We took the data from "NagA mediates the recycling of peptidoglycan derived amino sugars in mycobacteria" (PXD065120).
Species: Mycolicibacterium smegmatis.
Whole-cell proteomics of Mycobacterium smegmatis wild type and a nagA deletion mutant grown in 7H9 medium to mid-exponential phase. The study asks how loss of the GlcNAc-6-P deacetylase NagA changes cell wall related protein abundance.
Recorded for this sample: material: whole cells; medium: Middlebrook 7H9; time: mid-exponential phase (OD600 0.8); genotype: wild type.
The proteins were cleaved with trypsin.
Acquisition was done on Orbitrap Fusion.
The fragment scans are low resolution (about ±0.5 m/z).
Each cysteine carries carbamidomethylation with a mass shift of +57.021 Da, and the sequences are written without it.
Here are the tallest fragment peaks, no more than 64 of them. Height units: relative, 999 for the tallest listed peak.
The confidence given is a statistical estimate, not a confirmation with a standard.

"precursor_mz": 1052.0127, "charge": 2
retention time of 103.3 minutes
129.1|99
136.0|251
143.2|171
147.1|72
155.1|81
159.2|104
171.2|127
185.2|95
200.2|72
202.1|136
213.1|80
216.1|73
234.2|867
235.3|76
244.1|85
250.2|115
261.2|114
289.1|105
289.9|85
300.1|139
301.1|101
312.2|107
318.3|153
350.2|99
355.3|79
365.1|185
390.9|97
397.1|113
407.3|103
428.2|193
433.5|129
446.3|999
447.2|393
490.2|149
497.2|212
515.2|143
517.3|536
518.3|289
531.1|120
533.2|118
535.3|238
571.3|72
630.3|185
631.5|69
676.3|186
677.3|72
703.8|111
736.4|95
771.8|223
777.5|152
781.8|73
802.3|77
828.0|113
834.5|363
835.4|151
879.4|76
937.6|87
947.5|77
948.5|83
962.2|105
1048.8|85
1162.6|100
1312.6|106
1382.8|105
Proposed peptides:
* GLSNYWGYNTIGFLAPDSK	confident, 99%
Formula: C98H139N23O29
Share of listed intensity explained: 52%
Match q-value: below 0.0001
Neutral mass: 2102.011 Da
Stretches of unproven order: G1-L2, S3-Y5, G7-Y8, N9-T10, P16-D17
Identified fragments: 129.1 -> y1-18; 136.0 -> Imm-Y; 143.2 -> a2; 147.1 -> y1; 159.2 -> Imm-W; 171.2 -> b2; 216.1 -> y2-18; 234.2 -> y2; 355.3 -> b4-17; 428.2 -> y4-18; 446.3 -> y4; 447.2 -> y4+i; 517.3 -> y5; 535.3 -> b5; 630.3 -> y6; 777.5 -> y7; 834.5 -> y8; 835.4 -> y8+i; 947.5 -> y9; 1162.6 -> y11; 1382.8 -> y13